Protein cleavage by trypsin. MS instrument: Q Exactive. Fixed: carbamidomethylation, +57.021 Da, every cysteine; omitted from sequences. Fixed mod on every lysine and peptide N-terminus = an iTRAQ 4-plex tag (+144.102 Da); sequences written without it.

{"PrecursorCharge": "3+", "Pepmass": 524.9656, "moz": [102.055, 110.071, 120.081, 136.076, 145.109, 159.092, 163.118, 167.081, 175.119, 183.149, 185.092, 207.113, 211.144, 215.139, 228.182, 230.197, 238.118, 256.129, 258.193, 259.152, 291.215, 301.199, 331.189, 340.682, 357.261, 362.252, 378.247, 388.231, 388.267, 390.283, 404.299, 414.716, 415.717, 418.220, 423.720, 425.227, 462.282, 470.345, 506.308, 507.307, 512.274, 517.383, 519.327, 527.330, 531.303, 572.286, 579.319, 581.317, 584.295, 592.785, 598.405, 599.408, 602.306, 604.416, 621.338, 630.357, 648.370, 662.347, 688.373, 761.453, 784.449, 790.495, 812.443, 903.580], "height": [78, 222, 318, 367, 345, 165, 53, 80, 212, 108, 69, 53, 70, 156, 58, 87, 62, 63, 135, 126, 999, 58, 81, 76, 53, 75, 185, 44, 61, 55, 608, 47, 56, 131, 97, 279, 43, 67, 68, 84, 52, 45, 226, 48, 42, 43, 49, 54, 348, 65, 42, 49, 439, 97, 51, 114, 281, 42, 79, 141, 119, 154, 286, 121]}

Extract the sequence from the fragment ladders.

A neutral mass of 1571.875 Da follows from the precursor at m/z 524.9656 with charge 3+.

y ladder from the C-terminus, baseline water + proton = 19.018:
y1 291.215: +272.197 = K(+144.10)
y2 404.299: +113.084 = L/I
y3 519.327: +115.028 = D
y4 648.370: +129.043 = E
y5 761.453: +113.083 = L/I
Spacing between the final y ion and MH+: 811.43 = an unresolved gap

b series read N-terminus first; origin at a proton (1.007):
b1 331.189: +330.182 = W with the terminal +144.10
b2 418.220: +87.031 = S
b4 602.306: +184.086 = a gap that could be P + S
b6 812.443: +210.137 = a gap that could be L/I + P

The steps fix WS[184.086 Da][210.137 Da]LEDLK, where a mass stands for residues that they leave open. Read L as L or I.

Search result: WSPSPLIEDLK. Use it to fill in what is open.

- PS: calculated 184.085, observed 184.086
- PL: calculated 210.137, observed 210.137
Its calculated mass is 1571.880 Da, and the precursor gives 1571.875.

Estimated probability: 99%
Annotated peaks:
m/z 291.215: y1
m/z 404.299: y2
m/z 519.327: y3
m/z 648.370: y4
m/z 761.453: y5
m/z 331.189: b1
m/z 418.220: b2
m/z 602.306: b4
m/z 812.443: b6
m/z 630.357: y4-H2O
m/z 584.295: b4-H2O
m/z 784.449: a6
m/z 167.081: internal SP-H2O
m/z 183.149: internal PL-CO
m/z 185.092: internal SP
m/z 211.144: internal PL
m/z 102.055: imm. E
m/z 159.092: imm. W
m/z 145.109: tag ion